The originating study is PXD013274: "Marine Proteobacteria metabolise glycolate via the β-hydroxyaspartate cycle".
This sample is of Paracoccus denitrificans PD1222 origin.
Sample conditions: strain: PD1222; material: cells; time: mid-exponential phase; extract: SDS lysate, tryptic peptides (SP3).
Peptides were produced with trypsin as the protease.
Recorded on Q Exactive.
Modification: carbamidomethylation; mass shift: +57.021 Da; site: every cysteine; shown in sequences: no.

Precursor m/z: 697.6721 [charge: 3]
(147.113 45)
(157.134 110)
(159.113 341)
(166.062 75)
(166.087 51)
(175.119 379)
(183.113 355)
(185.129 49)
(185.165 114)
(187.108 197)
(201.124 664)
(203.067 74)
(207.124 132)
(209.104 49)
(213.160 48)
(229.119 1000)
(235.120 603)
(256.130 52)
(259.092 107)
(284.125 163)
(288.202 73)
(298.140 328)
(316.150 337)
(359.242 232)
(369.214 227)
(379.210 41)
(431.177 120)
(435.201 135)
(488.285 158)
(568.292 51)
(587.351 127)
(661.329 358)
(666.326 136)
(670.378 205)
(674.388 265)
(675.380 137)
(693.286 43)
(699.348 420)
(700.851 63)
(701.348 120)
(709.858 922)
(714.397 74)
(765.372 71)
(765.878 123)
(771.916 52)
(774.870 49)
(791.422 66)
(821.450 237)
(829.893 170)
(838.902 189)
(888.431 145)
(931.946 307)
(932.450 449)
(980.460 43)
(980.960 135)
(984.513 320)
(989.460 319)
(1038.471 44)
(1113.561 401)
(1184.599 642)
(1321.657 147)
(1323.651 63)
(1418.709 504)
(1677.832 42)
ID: IDSVEEPHAEYFSVEAIR (confidence 0.99)
Modifications: none; Molecular formula: C93H139N23O32; Share of listed intensity explained: 81%; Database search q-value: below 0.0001; Source protein: ADP-ribose pyrophosphatase (Pden_3860, A1B8T2); Position in protein: 158-175; Observed mass: 2089.994 Da
Ion assignments: b2 at 229.12, y12++ at 709.86, a2 at 201.12, y10 at 1184.60, int PH at 235.12, y12 at 1418.71, y16++ M+1 at 932.45, y9 at 1113.56, y1 at 175.12, y11++ at 661.33, int SV-CO at 159.11, b3 at 316.15, b3-H2O at 298.14, y8 at 984.51, y17++ at 989.46, y16++ at 931.95, y6 at 674.39, y7 at 821.45, y3 at 359.24, int SV at 187.11, y14++ at 838.90, y14-H2O++ at 829.89, y4 at 488.29, y11 at 1321.66, y15++ at 888.43, int EPHA at 435.20, y17-NH3++ at 980.96, int PH-CO at 207.12, y5 at 587.35, y13-NH3++ at 765.88, y12-NH3++ at 701.35, int DSVE at 431.18, int AI-CO at 157.13, int EE at 259.09, int DS at 203.07, y2 at 288.20, y13-H2O++ at 765.37, y12-H2O++ at 700.85, int AI at 185.13, int HA at 209.10, y17-H2O++ at 980.46